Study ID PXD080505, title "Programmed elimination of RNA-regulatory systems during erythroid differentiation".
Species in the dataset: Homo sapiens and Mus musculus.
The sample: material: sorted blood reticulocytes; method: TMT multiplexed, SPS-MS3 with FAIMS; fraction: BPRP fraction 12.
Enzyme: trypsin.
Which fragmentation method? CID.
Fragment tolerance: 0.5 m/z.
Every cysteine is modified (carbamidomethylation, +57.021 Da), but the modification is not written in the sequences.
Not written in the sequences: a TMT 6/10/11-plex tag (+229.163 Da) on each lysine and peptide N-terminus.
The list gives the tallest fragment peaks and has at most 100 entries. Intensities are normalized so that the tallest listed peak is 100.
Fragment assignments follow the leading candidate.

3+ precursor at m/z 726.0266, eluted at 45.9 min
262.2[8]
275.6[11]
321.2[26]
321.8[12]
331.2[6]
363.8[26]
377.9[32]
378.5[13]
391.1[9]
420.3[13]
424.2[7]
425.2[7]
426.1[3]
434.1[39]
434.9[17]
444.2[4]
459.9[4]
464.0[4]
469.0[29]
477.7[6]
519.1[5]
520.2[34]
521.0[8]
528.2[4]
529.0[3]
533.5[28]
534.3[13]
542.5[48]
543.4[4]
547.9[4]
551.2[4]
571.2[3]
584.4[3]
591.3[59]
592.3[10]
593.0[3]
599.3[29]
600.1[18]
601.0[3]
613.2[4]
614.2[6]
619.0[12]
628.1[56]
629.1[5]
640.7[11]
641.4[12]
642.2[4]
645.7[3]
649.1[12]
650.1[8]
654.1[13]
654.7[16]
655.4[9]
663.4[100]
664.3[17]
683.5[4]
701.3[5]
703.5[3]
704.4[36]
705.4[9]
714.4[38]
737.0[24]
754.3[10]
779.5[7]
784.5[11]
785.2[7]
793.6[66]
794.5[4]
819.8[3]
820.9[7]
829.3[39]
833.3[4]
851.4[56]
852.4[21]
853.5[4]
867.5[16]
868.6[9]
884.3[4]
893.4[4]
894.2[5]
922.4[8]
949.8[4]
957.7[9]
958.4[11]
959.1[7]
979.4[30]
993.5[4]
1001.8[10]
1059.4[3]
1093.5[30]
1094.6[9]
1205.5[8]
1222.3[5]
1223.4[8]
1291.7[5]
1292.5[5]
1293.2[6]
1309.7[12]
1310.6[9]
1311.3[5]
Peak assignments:
- 262.2: y2
- 321.2: b4^2+
- 377.9: b5^2+
- 391.1: y3
- 424.2: b2
- 434.1: b6^2+
- 520.2: y4
- 521.0: y4 13C
- 542.5: b8^2+
- 591.3: y5
- 592.3: y5 13C
- 599.3: b9^2+
- 628.1: b10^2+
- 641.4: b4
- 642.2: b4 13C
- 655.4: y12^2+
- 663.4: b11^2+
- 704.4: y6
- 705.4: y6 13C
- 737.0: b12^2+
- 754.3: b5
- 784.5: b13-18^2+
- 793.6: b13^2+
- 829.3: b14^2+
- 851.4: y7
- 852.4: y7 13C
- 867.5: b6
- 868.6: b6 13C
- 893.4: b15^2+
- 922.4: y8
- 958.4: b16^2+
- 979.4: y9
- 1001.8: b17^2+
- 1093.5: y10
- 1094.6: y10 13C
- 1205.5: y11-17
- 1309.7: y12
- 1310.6: y12 13C
Peptide: GHCGLLSENGAFLAEESR - firm
Modifications: only the fixed ones; Molecular formula: C89[13C]4H147N26[15N]O31S; Monoisotopic mass: 2175.0582 Da; Precursor mass error: -0.1 ppm; Intensity explained: 64%; Bond coverage: 14 of 17; Protein's organism: Mus musculus; Observed mass: 2175.058 Da; Peptide ends: one end was not made by the enzyme